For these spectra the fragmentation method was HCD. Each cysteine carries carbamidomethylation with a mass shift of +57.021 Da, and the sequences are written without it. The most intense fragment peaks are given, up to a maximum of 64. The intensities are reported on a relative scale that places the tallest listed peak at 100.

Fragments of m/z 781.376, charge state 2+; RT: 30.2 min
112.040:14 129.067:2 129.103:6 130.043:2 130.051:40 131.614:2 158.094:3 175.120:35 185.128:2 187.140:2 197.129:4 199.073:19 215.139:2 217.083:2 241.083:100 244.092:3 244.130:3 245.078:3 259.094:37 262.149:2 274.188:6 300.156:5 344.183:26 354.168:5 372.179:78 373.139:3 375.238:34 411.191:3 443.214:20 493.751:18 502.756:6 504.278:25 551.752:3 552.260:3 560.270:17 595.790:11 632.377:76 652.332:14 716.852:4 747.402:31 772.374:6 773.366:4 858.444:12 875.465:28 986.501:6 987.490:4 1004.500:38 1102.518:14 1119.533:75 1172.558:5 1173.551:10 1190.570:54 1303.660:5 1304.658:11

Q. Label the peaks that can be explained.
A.
| m/z | ion |
|---|---|
| 130.051 | b1 |
| 158.094 | y1-17 |
| 175.120 | y1 |
| 185.128 | int(LA) |
| 217.083 | int(DE-28) |
| 241.083 | b2-18 |
| 244.092 | int(QD) |
| 244.130 | int(DK) |
| 245.078 | int(DE) |
| 259.094 | b2 |
| 274.188 | y2 |
| 300.156 | int(LAD) |
| 344.183 | a3 |
| 354.168 | b3-18 |
| 372.179 | b3 |
| 373.139 | int(DEQ) |
| 375.238 | y3 |
| 443.214 | b4 |
| 493.751 | y8-18^2 |
| 502.756 | y8^2 |
| 504.278 | y4 |
| 551.752 | y9-17^2 |
| 560.270 | y9^2 |
| 595.790 | y10^2 |
| 632.377 | y5 |
| 652.332 | y11^2 |
| 716.852 | y12^2 |
| 747.402 | y6 |
| 772.374 | parent-18^2 |
| 858.444 | y7-17 |
| 875.465 | y7 |
| 986.501 | y8-18 |
| 1004.500 | y8 |
| 1102.518 | y9-17 |
| 1119.533 | y9 |
| 1172.558 | y10-18 |
| 1173.551 | y10-17 |
| 1190.570 | y10 |
| 1303.660 | y11 |

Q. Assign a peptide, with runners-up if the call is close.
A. [+42.0106]-SELADEQDKETVR (99%)